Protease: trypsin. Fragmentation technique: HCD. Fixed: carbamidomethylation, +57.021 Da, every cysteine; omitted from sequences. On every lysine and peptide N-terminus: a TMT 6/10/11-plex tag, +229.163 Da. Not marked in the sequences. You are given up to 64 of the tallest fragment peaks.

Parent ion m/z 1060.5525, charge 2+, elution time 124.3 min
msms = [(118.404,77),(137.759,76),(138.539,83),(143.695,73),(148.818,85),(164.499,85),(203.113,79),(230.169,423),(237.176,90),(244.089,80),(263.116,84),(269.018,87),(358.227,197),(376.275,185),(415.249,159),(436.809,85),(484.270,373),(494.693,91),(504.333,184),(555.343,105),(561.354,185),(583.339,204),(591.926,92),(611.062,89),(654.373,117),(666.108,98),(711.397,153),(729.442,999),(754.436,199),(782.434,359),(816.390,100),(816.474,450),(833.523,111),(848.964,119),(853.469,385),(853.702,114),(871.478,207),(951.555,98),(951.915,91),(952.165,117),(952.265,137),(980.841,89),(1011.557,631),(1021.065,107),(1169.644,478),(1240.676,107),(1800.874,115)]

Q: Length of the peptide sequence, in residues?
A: Peptide length = 19 residues.

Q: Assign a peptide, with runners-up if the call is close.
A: QGS(ph)VAGAAPGAQSPAGGAK (very strong)

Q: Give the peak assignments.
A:
230.169	intact tag
358.227	b1
376.275	y1
415.249	b2
484.270	b3-98
504.333	y3
561.354	y4
583.339	b4-98
654.373	b5-98
711.397	b6-98
729.442	y6
782.434	b7-98
816.474	y7
853.469	b8-98
1011.557	p-98^2
1169.644	y11
1240.676	y12